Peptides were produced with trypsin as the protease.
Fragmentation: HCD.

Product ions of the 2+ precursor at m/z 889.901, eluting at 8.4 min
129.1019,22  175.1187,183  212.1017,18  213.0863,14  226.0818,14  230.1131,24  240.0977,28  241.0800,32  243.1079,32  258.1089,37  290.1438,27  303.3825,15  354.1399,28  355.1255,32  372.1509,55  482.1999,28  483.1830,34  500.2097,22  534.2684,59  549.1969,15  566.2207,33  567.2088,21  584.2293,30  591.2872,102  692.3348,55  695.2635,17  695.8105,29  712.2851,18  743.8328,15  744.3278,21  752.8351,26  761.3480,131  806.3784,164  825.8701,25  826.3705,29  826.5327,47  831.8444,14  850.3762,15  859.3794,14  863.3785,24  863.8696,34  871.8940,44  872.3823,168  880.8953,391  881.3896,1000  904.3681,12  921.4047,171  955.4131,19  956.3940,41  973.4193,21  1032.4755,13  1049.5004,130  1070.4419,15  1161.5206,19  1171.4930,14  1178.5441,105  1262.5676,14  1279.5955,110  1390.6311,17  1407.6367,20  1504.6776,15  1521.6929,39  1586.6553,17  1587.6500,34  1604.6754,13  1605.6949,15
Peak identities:
| m/z | ion |
|---|---|
| 175.1187 | y1 |
| 290.1438 | y2 |
| 534.2684 | y4 |
| 591.2872 | y5 |
| 692.3348 | y6 |
| 806.3784 | y7 |
| 921.4047 | y8 |
| 1049.5004 | y9 |
| 1178.5441 | y10 |
| 1279.5955 | y11 |
| 1407.6367 | y12 |
| 1521.6929 | y13 |
| 761.3480 | y13++ |
| 825.8701 | y14++ |
| 258.1089 | b2 |
| 372.1509 | b3 |
| 500.2097 | b4 |
| 973.4193 | b8 |
| 1604.6754 | b14 |
| 1032.4755 | y9-NH3 |
| 1161.5206 | y10-NH3 |
| 1262.5676 | y11-NH3 |
| 1390.6311 | y12-NH3 |
| 695.8105 | y12-NH3++ |
| 1504.6776 | y13-NH3 |
| 752.8351 | y13-NH3++ |
| 240.0977 | b2-H2O |
| 241.0800 | b2-NH3 |
| 354.1399 | b3-H2O |
| 355.1255 | b3-NH3 |
| 482.1999 | b4-H2O |
| 483.1830 | b4-NH3 |
| 584.2293 | b5-NH3 |
| 712.2851 | b6-H2O |
| 955.4131 | b8-H2O |
| 956.3940 | b8-NH3 |
| 1070.4419 | b9-NH3 |
| 1171.4930 | b10-NH3 |
| 1587.6500 | b14-NH3 |
| 230.1131 | a2 |
| 880.8953 | parent-H2O++ |
| 881.3896 | parent-NH3++ |
| 243.1079 | internal NQ |
| 826.3705 | y14++ M+1 |
Leading candidate: QENQTEKDNTGPFDR (99%)
Molecular formula: C72H111N23O30 | Calculated monoisotopic mass: 1777.7867 Da | Bonds covered: 13 of 14 | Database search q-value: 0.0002 | Precursor neutral mass: 1777.787 Da